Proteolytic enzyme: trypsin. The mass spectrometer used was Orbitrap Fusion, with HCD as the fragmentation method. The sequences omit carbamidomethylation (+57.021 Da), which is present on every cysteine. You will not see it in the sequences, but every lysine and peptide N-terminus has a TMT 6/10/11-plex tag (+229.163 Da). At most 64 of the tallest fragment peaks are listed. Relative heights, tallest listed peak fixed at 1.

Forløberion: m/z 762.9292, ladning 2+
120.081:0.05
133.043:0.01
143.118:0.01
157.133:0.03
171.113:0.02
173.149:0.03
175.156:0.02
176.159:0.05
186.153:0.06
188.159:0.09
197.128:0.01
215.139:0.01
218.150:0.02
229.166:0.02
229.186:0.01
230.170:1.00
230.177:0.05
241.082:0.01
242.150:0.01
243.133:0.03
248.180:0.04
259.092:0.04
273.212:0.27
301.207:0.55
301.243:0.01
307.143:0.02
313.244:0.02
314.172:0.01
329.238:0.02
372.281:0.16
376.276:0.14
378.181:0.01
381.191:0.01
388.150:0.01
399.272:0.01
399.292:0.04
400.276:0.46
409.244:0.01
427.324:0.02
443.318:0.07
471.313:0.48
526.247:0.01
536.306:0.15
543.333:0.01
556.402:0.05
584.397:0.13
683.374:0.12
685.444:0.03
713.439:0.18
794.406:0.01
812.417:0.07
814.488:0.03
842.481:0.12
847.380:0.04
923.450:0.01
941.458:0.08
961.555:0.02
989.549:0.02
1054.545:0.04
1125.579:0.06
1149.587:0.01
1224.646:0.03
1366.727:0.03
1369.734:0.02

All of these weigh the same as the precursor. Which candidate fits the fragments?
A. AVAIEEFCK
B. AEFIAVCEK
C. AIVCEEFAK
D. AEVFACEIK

A; AVAIEEFCK.

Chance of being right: 99%
Fragment matches: 120.081: imm(F); 133.043: imm(C(cam)); 143.118: internal VA-CO; 171.113: internal VA; 215.139: internal IE-CO; 230.170: intact tag; 241.082: internal EE-H2O; 243.133: internal IE; 259.092: internal EE; 273.212: a1; 301.207: b1; 314.172: internal AIE; 372.281: a2; 376.276: y1; 400.276: b2; 443.318: a3; 471.313: b3; 536.306: y2; 556.402: a4; 584.397: b4; 683.374: y3; 685.444: a5; 713.439: b5; 794.406: y4-H2O; 812.417: y4; 814.488: a6; 842.481: b6; 923.450: y5-H2O; 941.458: y5; 961.555: a7; 989.549: b7; 1054.545: y6; 1125.579: y7; 1149.587: b8; 1224.646: y8